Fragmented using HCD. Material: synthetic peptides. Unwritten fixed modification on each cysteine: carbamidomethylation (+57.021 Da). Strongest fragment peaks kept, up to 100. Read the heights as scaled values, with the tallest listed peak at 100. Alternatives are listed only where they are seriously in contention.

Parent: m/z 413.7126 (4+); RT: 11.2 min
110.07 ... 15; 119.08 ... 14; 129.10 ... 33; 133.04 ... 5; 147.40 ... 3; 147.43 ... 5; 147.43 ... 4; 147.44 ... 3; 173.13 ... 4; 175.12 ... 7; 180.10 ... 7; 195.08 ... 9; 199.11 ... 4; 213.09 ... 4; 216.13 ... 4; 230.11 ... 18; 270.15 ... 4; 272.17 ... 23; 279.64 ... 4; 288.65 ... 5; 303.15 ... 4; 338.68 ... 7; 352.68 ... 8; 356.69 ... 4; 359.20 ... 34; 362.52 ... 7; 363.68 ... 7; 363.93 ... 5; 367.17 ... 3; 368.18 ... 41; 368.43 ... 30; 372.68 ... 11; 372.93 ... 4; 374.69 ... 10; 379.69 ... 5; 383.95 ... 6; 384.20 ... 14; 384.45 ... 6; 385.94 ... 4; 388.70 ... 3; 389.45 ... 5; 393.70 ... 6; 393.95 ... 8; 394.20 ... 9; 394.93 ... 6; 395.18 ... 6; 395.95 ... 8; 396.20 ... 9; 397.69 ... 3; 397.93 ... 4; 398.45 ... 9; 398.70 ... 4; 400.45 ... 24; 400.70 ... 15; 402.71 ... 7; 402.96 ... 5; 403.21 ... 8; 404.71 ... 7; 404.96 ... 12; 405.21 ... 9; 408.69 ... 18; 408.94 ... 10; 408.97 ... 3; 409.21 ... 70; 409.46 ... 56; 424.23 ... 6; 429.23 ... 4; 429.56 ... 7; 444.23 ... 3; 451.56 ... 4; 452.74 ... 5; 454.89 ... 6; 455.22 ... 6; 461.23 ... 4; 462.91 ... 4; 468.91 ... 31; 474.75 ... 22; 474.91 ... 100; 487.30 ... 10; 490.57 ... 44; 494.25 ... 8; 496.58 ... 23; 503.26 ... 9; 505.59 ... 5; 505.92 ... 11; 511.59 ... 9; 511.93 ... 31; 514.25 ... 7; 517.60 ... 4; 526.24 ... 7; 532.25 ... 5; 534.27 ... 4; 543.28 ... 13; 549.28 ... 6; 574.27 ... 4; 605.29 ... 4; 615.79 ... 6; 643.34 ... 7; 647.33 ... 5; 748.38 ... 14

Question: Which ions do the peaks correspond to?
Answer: {"110.07": "imm H", "133.04": "imm C(cam)", "175.12": "y1", "180.10": "y3++", "213.09": "b2-NH3", "216.13": "int. KS", "230.11": "b2", "272.17": "y2", "352.68": "b6++", "359.20": "y3", "362.52": "y9+++", "367.17": "b3", "374.69": "y6++", "394.20": "b7-H2O++", "409.21": "prec-H2O++++", "409.46": "prec-H2O++++ 13C", "424.23": "y7++", "429.23": "y11+++", "452.74": "b8++", "474.75": "y8++", "474.91": "y12+++", "487.30": "y4", "494.25": "b9-H2O++", "503.26": "b9++", "517.60": "y13+++", "534.27": "y9-H2O++", "543.28": "y9++", "549.28": "b5-H2O", "574.27": "b10-H2O++", "643.34": "y11++", "647.33": "y5", "748.38": "y6"}

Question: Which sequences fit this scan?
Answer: TQHSIHTVTCKSPR
Chance of being right: 0.99

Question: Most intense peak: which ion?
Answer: m/z: 474.91 | Ion: y12+++ | Description: the last 12 residues (HSIHTVTCKSPR), charge 3+